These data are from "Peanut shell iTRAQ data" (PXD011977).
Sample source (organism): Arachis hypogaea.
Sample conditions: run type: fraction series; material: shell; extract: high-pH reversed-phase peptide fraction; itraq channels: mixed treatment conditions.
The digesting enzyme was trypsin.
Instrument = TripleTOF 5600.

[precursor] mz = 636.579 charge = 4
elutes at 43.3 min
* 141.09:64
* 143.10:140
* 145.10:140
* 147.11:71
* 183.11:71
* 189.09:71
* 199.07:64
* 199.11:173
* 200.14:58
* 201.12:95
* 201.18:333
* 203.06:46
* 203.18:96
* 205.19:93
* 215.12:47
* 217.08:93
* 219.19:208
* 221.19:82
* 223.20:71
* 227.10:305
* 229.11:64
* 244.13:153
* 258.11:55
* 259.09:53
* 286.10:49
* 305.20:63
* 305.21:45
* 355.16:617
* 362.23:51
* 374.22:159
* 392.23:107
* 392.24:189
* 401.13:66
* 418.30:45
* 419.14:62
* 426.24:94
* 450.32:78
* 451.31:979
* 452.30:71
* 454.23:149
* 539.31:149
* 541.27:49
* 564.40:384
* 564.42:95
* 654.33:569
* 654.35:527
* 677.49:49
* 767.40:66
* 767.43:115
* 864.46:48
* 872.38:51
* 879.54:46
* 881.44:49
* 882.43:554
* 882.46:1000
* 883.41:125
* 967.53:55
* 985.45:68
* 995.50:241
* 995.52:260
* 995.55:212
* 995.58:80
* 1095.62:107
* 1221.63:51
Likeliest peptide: [+304.2054]-SFDIDLPEQVSESDLIK[+304.2054] (prob. 99%)
Matched intensity: 46%; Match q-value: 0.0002; Neutral mass: 2542.287 Da
Interpreted peaks:
* 305.21 = whole tag
* 355.16 = int(PEQ)
* 392.24 = b1
* 419.14 = int(SESD)
* 451.31 = y1
* 454.23 = int(PEQV)
* 539.31 = b2
* 564.40 = y2
* 654.35 = b3
* 677.49 = y3
* 767.43 = b4
* 864.46 = b5-18
* 879.54 = y5
* 882.46 = b5
* 967.53 = a6
* 995.52 = b6
* 1095.62 = y7
* 1221.63 = b8